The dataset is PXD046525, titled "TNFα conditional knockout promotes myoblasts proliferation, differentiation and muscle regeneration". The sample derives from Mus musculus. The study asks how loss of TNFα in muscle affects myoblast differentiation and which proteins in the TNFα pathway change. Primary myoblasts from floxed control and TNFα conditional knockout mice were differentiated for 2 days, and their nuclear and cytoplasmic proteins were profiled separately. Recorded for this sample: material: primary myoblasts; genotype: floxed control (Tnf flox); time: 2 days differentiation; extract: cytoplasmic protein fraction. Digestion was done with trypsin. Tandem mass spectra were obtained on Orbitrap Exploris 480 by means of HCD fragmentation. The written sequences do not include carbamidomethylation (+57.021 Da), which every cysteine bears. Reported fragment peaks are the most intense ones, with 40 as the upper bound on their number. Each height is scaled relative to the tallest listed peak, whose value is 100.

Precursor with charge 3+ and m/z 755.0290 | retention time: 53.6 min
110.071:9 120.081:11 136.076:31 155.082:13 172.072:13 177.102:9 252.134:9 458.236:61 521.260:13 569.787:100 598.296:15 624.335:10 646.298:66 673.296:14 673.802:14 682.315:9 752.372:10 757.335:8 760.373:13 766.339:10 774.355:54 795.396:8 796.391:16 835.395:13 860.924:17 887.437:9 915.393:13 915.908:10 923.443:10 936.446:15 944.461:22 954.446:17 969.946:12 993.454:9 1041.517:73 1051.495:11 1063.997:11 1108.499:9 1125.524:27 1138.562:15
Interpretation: GNPGPTGTIGDTGPPGLQGMPGER 90%
Modified residues: none; Molecular formula: C94H151N29O34S; Calculated monoisotopic mass: 2262.0699 Da; Precursor mass error: -2.1 ppm; Matched intensity: 66%; Bond coverage: 11 of 23; Source protein: Collagen alpha-2(V) chain (Col5a2, Q3U962); Species: Mus musculus; Observed mass: 2262.065 Da; Residues whose order the peaks leave open: G1-N2, P3-T8, G10-T12, G19-M20, P21-R24
Assigned peaks: y11++ 569.787, y10 1041.517, y6 646.298, y4 458.236, y7 774.355, b13 1125.524, y9 944.461, y12++ 598.296, y11 1138.562, y10++ 521.260, int PG 155.082, b10-NH3 835.395, b2 172.072, b13-NH3 1108.499, int PGP 252.134, y8 887.437, b8 682.315, y7-NH3 757.335, b9 795.396